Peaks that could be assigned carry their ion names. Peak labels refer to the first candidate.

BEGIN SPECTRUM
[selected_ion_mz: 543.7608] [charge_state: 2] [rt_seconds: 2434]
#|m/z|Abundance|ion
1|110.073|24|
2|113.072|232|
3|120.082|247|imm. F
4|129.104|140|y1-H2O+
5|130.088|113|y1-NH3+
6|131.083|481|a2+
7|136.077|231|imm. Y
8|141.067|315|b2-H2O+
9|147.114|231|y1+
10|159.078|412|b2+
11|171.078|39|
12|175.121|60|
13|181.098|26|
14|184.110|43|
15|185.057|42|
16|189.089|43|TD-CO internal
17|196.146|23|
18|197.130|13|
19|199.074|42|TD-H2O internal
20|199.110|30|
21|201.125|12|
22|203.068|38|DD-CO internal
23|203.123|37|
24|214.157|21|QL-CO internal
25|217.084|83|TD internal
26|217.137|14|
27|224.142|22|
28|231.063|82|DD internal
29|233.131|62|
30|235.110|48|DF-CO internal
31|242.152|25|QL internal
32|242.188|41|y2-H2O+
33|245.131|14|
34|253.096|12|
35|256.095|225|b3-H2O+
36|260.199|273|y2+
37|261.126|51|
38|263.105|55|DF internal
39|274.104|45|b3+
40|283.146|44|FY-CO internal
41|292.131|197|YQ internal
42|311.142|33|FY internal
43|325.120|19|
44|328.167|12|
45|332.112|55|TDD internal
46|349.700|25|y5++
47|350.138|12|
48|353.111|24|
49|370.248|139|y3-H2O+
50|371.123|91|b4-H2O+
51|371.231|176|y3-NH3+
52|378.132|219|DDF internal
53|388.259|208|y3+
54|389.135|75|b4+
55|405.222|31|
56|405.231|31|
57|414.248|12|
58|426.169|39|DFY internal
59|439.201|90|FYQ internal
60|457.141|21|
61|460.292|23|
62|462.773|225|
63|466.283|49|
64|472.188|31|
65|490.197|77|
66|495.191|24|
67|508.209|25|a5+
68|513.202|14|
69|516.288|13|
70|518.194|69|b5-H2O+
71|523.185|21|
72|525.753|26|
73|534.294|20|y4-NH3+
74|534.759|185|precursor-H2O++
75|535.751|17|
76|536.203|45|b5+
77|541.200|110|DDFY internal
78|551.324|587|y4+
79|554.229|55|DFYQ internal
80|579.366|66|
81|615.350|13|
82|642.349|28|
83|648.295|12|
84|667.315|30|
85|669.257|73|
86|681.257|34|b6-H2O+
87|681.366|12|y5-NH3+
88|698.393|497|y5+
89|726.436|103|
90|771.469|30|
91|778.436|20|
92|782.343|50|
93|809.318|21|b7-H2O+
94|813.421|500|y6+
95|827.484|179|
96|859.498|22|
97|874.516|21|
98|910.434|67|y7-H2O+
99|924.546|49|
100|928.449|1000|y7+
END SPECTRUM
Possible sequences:
  GTDDFYQLK | 99%
Modifications: none
Molecular formula: C49H71N11O17
Error: +3.8 ppm
Share of listed intensity explained: 79%
Bond coverage: 7 of 8
Protein match: Serine/threonine-protein kinase 40 (STK40, Q8N2I9)
Location: 58-66
Neutral mass: 1085.507 Da
Order taken from the database: G1-T2

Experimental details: Species: Homo sapiens. The method of fragmentation was HCD.